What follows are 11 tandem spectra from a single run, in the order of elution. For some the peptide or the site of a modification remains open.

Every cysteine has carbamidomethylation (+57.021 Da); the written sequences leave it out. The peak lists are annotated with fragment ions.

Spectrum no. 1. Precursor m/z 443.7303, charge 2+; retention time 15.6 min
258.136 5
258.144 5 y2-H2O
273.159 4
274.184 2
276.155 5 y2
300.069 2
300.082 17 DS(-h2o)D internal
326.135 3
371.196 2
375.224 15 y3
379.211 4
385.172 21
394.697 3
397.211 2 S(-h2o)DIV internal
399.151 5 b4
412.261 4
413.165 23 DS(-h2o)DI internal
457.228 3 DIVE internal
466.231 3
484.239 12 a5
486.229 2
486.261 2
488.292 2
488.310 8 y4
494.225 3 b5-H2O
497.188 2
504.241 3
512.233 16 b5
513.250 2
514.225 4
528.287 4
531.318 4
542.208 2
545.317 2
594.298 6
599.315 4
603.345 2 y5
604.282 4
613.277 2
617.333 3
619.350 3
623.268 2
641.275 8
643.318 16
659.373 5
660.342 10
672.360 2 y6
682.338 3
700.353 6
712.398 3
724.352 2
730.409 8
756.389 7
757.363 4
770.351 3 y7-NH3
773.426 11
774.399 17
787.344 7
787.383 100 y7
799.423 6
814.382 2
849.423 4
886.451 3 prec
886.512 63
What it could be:
- VDS(-h2o)DIVEK (prob. 0.45)
- VD(-h2o)SDIVEK (prob. 0.35)
- VDSD(-h2o)IVEK (prob. 0.10)

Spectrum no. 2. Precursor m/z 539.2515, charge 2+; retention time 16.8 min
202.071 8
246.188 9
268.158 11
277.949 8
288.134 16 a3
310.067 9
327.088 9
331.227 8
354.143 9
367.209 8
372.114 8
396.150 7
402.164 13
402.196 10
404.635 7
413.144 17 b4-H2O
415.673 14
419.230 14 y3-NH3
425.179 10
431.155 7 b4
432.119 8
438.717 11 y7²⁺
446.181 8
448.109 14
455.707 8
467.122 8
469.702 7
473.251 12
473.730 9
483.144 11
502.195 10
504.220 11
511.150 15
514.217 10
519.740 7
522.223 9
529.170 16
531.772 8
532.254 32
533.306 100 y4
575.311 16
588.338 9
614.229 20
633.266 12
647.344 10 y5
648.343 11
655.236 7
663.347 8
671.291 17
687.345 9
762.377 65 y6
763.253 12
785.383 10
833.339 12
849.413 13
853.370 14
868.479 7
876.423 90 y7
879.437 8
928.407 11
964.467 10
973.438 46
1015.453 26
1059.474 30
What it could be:
- NSNDNPW(kyn)VK (prob. 0.85)

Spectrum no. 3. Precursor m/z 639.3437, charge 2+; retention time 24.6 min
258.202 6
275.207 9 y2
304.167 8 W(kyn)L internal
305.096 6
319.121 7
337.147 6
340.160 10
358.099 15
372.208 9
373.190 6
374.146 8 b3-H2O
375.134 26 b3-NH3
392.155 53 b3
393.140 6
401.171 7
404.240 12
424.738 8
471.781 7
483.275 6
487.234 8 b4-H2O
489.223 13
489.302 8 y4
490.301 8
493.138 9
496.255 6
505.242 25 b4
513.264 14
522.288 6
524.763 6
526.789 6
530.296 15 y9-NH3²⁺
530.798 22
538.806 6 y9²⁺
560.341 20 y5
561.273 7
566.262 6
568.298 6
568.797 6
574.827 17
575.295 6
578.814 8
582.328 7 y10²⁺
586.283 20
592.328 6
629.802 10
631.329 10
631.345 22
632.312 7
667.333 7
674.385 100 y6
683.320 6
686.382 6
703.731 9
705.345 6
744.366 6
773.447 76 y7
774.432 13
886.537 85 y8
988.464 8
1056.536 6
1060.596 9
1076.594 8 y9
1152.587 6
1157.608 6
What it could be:
- NSW(kyn)LVNADVKK (prob. 0.90)

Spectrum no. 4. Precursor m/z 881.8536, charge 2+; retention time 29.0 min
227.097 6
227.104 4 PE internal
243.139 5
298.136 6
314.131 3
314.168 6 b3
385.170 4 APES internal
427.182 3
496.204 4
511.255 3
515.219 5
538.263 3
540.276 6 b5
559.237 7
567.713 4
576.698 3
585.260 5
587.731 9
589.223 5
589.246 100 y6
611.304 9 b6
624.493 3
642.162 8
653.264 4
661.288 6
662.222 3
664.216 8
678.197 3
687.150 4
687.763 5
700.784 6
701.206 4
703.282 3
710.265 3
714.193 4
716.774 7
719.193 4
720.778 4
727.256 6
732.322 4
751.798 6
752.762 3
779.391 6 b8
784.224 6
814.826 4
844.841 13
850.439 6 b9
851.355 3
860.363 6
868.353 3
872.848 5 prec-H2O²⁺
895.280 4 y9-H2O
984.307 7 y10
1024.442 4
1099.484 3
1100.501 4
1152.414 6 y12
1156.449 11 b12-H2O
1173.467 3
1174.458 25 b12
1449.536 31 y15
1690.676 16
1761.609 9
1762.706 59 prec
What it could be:
- ELAPEAPAAEAAPESAEG with an iron(III) ion in place of three protons (+52.911 Da); the site is not settled (prob. 0.40)

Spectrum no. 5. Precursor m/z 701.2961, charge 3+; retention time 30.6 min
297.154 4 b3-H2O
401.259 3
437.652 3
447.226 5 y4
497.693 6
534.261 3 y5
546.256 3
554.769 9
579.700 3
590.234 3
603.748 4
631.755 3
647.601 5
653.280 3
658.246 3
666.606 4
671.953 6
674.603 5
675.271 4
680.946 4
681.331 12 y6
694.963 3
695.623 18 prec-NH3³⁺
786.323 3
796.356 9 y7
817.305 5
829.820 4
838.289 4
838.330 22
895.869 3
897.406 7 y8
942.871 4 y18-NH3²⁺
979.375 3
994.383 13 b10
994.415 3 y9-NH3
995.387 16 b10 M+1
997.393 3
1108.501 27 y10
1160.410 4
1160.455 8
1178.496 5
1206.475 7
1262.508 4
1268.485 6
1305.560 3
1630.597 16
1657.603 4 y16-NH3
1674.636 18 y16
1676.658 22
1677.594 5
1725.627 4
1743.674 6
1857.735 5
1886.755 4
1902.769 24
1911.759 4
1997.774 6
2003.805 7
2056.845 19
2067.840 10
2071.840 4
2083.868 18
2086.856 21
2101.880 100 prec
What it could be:
- VTNIGGDGLNPNTDFSQGSR with an iron(III) ion in place of three protons (+52.911 Da) (unlocalised) (prob. 0.40)

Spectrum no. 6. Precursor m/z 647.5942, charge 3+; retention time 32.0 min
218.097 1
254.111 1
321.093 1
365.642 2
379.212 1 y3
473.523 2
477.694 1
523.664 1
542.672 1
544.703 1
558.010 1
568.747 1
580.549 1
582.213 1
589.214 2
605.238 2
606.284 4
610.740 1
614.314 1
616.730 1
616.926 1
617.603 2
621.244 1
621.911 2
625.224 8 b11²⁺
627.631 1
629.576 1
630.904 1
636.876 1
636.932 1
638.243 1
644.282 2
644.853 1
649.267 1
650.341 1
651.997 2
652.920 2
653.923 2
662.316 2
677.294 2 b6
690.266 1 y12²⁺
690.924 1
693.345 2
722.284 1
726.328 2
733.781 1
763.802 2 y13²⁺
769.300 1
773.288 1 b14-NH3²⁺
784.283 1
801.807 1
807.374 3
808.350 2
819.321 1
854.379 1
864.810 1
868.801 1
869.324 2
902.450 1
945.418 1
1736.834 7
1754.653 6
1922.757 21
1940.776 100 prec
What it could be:
- GKNDFDGFNTDSPEFGR and a calcium ion in place of two protons (+37.947 Da), position not fixed by the fragments (prob. 0.40)

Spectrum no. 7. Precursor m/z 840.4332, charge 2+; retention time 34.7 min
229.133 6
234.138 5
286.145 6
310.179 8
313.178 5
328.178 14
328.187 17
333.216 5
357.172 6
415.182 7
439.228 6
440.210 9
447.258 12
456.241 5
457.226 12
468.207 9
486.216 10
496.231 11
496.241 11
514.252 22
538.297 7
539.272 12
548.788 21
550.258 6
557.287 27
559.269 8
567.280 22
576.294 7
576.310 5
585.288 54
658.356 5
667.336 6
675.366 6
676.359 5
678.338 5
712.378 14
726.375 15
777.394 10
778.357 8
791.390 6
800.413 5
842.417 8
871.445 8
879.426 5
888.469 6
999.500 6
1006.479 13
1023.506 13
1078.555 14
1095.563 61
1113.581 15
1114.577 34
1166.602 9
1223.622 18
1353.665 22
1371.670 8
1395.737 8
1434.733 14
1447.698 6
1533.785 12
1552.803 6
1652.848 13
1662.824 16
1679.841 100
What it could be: unknown

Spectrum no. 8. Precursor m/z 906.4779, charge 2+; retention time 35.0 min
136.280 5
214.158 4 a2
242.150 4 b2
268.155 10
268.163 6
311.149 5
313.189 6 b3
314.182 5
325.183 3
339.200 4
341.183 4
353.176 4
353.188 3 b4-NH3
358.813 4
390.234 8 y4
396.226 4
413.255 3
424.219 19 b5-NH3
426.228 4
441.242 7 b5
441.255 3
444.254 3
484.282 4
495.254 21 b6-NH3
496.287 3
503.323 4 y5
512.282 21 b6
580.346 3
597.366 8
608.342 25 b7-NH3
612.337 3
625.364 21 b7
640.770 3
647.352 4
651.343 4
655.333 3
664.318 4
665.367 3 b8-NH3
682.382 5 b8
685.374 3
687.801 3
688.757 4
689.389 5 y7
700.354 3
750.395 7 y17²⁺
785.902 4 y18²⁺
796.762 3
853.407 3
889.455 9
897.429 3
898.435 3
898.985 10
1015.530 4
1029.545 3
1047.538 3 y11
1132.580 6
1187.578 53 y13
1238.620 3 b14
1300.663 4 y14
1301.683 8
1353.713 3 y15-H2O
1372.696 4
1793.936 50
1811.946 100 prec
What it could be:
- QIAGAALGT(-h2o)DGSVDAITAAK (prob. 0.75)
- QIAGAALGTDGS(-h2o)VDAITAAK (prob. 0.05)
- QIAGAALGTD(-h2o)GSVDAITAAK (prob. 0.05)

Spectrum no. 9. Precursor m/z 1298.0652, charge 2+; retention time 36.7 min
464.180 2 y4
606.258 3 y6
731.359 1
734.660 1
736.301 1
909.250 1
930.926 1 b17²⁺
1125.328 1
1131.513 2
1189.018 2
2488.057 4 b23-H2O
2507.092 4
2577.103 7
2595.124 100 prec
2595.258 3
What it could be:
- GENVINSQFEEDRAAEAEAAQDMA (prob. 0.60)

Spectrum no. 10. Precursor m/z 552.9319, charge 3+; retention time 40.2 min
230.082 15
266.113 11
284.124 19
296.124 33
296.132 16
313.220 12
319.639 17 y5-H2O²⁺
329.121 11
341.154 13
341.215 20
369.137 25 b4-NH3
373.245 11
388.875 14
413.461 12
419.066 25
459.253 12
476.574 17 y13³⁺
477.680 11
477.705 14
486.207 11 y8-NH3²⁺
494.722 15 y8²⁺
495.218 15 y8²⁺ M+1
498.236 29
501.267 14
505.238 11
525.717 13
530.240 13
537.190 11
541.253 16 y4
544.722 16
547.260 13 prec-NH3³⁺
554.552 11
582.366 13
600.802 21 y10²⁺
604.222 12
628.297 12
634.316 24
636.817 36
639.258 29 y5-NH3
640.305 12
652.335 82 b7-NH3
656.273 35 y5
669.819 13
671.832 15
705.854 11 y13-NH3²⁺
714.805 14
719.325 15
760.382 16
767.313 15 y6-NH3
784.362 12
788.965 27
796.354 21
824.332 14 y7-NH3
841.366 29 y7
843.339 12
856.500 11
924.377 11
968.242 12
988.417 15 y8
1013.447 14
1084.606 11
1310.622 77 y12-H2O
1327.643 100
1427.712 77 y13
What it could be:
- DNVGAVIFGQDQEIK, carrying an aluminium ion in place of three protons (+23.958 Da) at an undetermined site (prob. 0.40)

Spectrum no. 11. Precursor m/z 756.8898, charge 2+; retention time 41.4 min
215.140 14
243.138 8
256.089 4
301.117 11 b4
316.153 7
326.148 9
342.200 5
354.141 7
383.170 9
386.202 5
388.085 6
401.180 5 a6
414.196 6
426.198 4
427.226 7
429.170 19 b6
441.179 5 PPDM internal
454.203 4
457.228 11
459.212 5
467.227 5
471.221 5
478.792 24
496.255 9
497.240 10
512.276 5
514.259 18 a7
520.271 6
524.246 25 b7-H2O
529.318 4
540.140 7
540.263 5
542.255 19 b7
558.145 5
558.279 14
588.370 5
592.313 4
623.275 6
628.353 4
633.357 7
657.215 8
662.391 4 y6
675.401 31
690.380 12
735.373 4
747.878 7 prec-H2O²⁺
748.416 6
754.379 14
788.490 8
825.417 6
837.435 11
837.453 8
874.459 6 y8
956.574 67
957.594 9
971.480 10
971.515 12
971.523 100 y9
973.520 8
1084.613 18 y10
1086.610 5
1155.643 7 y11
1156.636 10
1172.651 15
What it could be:
- GAN(deam)GGALPPDMSLLAK (prob. 0.85)

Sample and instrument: The sample was taken from Caulobacter vibrioides NA1000. Experimental condition: strain: NA1000; medium: PYE. Proteins were cut into peptides with trypsin. The experiment used timsTOF Pro as its mass spectrometer.